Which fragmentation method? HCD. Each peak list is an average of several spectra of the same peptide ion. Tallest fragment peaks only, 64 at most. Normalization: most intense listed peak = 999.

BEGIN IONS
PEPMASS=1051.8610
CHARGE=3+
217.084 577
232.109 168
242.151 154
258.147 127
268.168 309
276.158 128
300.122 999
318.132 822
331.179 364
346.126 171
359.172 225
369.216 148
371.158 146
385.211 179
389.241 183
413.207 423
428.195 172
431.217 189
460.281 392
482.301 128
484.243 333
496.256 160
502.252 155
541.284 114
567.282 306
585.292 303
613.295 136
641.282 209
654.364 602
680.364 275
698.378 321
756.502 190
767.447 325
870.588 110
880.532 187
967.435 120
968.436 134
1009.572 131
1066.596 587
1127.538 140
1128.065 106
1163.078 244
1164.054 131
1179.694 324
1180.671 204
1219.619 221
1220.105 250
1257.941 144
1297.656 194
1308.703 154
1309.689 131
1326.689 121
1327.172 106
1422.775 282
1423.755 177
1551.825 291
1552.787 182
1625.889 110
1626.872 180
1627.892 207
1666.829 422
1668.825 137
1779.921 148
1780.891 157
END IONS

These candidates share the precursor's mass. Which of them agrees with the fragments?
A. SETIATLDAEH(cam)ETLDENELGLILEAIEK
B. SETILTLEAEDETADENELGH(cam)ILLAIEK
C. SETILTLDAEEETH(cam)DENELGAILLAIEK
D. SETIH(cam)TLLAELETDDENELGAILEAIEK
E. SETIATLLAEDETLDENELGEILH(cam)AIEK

It is E, SETIATLLAEDETLDENELGEILH(cam)AIEK.

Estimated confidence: high, 99%
Identified fragments:
b2: 217.084
y2-H2O: 258.147
y2: 276.158
b3-H2O: 300.122
b3: 318.132
DET internal: 346.126
y3: 389.241
b4-H2O: 413.207
b4: 431.217
y4: 460.281
b5-H2O: 484.243
b5: 502.252
b6-H2O: 585.292
y5: 654.364
b7-H2O: 698.378
y6: 767.447
y7: 880.532
y8: 1009.572
y9: 1066.596
y19²⁺: 1127.538
y20²⁺: 1163.078
y10: 1179.694
y21²⁺: 1219.619
y21²⁺ M+1: 1220.105
y11: 1308.703
y11 M+1: 1309.689
y23²⁺: 1326.689
y23²⁺ M+1: 1327.172
y12: 1422.775
y12 M+1: 1423.755
y13: 1551.825
y14: 1666.829
y15: 1779.921